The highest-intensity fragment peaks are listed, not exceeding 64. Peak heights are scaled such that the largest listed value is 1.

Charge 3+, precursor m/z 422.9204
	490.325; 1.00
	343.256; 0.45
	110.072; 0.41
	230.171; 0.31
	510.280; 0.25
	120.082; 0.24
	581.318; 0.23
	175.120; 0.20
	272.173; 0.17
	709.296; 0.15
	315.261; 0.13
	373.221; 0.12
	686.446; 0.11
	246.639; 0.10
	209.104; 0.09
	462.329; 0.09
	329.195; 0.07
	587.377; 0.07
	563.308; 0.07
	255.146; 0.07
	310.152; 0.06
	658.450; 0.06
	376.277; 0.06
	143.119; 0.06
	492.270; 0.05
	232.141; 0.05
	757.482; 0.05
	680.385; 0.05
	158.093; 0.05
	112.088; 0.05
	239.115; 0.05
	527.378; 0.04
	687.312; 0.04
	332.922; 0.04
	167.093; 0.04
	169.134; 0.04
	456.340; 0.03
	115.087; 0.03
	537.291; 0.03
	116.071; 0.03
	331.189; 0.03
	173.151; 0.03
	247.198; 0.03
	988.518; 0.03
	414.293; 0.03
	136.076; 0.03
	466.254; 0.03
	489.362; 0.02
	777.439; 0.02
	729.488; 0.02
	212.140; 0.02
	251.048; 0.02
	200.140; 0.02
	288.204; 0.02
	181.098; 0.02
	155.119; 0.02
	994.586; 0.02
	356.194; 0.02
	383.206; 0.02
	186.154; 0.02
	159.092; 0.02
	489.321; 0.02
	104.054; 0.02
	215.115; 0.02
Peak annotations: 175.120 y1 +R; 272.173 y2 +P; 373.221 y3 +T; 510.280 y4 +H; 581.318 y5 +A; 680.385 y6 +V; 777.439 y7 +P; 343.256 b1 +[TMT6plex]-L; 490.325 b2 +F; 587.377 b3 +P; 686.446 b4 +V; 757.482 b5 +A; 158.093 y1-NH3; 255.146 y2-NH3; 356.194 y3-NH3; 492.270 y4-H2O; 246.639 y4-H2O++; 563.308 y5-H2O; 315.261 a1; 462.329 a2; 658.450 a4; 729.488 a5; 209.104 int(AH); 239.115 int(HT); 310.152 int(AHT); 110.072 Imm-H; 112.088 Imm-R-NH3; 120.082 Imm-F; 230.171 tag ion
Top hit: [TMT6plex]-LFPVAHTPR
ID confidence: 99%
PTMs: a TMT 6/10/11-plex tag on the N-terminus; Formula: C57[13C]4H96N15[15N]O13; Calculated mass: 1265.7447 Da; Share of listed intensity explained: 79%; From protein: Endonuclease III (nth, Q0KCI3); Location: 54-62; Residues the ladder does not order: none

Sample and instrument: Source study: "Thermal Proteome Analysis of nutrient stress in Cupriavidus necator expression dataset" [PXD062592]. The sample was taken from Cupriavidus necator H16. Cells lysed in urea or heated over a 30–100 °C gradient then lysed; tryptic digestion, TMT-10plex labelling for thermal profiling; nano-LC C18, 300 min gradient; Q Exactive positive mode, top-12 DDA HCD; MaxQuant search. Sample details: strain: H16; material: cells. The digestion used trypsin. Instrument for these spectra: Q Exactive. Charge deconvolution was applied to those fragments whose charge was readable.